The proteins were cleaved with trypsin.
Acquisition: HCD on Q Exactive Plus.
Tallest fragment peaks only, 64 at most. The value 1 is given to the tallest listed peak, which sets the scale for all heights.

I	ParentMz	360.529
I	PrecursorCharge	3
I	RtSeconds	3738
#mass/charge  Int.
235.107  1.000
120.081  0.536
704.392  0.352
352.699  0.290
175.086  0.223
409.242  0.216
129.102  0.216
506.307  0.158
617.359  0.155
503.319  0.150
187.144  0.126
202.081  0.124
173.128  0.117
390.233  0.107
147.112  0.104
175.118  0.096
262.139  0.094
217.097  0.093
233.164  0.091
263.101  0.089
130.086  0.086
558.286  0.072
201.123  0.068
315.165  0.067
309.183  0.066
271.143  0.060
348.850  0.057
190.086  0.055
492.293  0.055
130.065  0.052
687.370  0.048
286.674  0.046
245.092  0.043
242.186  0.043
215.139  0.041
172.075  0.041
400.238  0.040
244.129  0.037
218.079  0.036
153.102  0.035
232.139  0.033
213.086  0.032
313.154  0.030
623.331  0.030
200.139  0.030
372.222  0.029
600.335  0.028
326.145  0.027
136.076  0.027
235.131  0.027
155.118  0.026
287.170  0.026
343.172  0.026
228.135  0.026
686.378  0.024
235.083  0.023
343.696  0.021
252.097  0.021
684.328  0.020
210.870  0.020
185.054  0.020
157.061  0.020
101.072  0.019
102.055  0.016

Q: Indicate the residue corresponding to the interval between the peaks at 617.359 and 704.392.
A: The match is serine (S): gap 87.033, residue mass 87.032.

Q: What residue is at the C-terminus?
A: Residue: lysine (K).

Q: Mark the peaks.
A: 147.112 is y1+; 262.139 is y2+; 390.233 is y3+; 503.319 is y4+; 617.359 is y5+; 309.183 is y5++; 704.392 is y6+; 352.699 is y6++; 409.242 is y7++; 263.101 is b2+; 129.102 is y1-H2O+; 130.086 is y1-NH3+; 244.129 is y2-H2O+; 372.222 is y3-H2O+; 600.335 is y5-NH3+; 686.378 is y6-H2O+; 687.370 is y6-NH3+; 343.696 is y6-H2O++; 400.238 is y7-H2O++; 245.092 is b2-H2O+; 235.107 is a2+; 173.128 is int. LS-CO; 200.139 is int. NL-CO; 201.123 is int. LS; 202.081 is int. SN; 228.135 is int. NL; 242.186 is int. LK; 315.165 is int. LSN; 120.081 is immonium F

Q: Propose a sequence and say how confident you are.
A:
1. DFLSNLKDK	0.99

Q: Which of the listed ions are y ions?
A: y1, y2, y3, y4, y5, y6 and y7.

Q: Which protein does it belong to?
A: Uncharacterized protein (Mp_4g15740, A0AAF6BAA5), residues 262 to 270; number of other genes with the same peptide: 1.